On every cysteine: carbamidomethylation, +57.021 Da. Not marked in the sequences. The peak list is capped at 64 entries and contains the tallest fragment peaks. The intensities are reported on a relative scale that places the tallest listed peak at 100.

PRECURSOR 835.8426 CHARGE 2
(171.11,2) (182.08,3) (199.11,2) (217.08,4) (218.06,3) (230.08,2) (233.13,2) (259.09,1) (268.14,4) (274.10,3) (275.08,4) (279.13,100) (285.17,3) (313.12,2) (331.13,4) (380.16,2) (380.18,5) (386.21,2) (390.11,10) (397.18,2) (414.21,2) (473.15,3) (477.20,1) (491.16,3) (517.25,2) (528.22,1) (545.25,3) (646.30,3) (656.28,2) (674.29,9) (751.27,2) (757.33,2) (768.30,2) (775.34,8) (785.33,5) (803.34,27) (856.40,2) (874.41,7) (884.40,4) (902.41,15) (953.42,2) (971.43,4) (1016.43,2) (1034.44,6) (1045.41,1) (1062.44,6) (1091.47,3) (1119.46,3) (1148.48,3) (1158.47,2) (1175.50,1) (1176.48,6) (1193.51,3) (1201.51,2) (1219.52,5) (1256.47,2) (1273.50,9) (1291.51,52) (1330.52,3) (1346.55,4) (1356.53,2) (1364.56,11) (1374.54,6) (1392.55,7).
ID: QREMEEVCGGDTPY (99%)
Theoretical neutral mass: 1669.6712 Da
Explained intensity: 88%
Bonds covered: 12 of 13
Source protein: GB1/RHD3-type G domain-containing protein (atln-1, Q9BMU4)
Organism: Caenorhabditis elegans
Explained peaks:
TP-28 internal: 171.11
y1: 182.08
TP internal: 199.11
DT internal: 217.08
CG internal: 218.06
GGD internal: 230.08
EE internal: 259.09
b2-17: 268.14
GDT internal: 274.10
CGG internal: 275.08
y2: 279.13
b2: 285.17
GGDT internal: 331.13
y3: 380.18
a3: 386.21
CGGD internal: 390.11
b3-17: 397.18
b3: 414.21
y4-18: 477.20
a4: 517.25
b4-17: 528.22
b4: 545.25
a5: 646.30
b5-18: 656.28
b5: 674.29
y7-18: 751.27
a6: 775.34
b6-18: 785.33
b6: 803.34
a7: 874.41
b7-18: 884.40
b7: 902.41
a8: 1034.44
b8-17: 1045.41
b8: 1062.44
a9: 1091.47
b9: 1119.46
a10: 1148.48
b10-18: 1158.47
b10: 1176.48
b11-18: 1273.50
b11: 1291.51
a12: 1364.56
b12-18: 1374.54
b12: 1392.55

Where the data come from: Sample source (organism): Caenorhabditis elegans. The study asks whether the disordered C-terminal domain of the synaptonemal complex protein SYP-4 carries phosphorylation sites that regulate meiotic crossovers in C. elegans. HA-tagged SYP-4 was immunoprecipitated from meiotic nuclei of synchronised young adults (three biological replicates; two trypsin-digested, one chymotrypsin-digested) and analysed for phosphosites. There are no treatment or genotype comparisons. The digesting enzyme was chymotrypsin.